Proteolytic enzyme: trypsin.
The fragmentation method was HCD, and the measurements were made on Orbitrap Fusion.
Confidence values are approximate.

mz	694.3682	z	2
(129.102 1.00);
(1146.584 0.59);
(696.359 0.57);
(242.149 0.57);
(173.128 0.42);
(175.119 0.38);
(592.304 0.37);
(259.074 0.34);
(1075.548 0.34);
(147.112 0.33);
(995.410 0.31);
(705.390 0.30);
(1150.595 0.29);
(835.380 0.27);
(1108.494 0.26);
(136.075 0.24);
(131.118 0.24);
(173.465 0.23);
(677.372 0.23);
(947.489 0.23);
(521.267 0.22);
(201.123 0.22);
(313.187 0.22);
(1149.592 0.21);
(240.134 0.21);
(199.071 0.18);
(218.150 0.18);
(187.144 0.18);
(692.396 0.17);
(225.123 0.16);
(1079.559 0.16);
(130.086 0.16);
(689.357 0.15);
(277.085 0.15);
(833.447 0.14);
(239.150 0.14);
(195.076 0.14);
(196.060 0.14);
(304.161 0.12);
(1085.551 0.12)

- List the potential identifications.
  LQAGANQLASGTTR (confidence 99%)

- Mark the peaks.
  1146.584 -> y12, 242.149 -> b2, 175.119 -> y1, 592.304 -> y6, 1075.548 -> y11, 705.390 -> y7, 947.489 -> y9, 521.267 -> y5, 313.187 -> b3, 225.123 -> b2-NH3, 833.447 -> y8

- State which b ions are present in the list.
  b2 and b3.

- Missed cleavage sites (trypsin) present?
  No, none.